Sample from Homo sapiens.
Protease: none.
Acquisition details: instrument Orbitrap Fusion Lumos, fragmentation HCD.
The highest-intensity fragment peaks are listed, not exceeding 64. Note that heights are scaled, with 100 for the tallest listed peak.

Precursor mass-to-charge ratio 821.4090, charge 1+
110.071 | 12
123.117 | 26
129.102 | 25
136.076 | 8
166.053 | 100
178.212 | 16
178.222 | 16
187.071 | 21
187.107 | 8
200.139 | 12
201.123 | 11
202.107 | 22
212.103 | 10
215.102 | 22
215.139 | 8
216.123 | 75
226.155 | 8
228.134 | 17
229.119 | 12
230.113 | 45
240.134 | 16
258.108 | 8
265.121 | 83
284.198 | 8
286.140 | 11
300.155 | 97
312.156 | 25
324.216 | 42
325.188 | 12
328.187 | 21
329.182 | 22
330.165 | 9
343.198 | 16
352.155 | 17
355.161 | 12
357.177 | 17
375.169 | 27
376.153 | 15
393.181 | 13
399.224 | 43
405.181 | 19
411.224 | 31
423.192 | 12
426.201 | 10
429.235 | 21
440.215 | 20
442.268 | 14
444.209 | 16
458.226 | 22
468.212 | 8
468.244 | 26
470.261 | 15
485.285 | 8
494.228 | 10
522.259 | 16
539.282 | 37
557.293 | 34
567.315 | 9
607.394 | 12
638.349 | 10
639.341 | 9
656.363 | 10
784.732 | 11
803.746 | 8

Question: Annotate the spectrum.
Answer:
y1	166.053
y2	265.121
y3	352.155
y4	423.192
y5	522.259
b2	187.071
b3	300.155
b4	399.224
b5	470.261
b6	557.293
b7	656.363
y2-CH4SO	201.123
y4-H2O	405.181
b6-H2O	539.282
b7-H2O	638.349
a5	442.268
int AIV	284.198

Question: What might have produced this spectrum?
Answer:
1. DAIVASVM[+15.9949], probability 99%

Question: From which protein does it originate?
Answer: Phosphatidylinositol 4-kinase alpha (PI4KA, P42356), residues 349 to 356.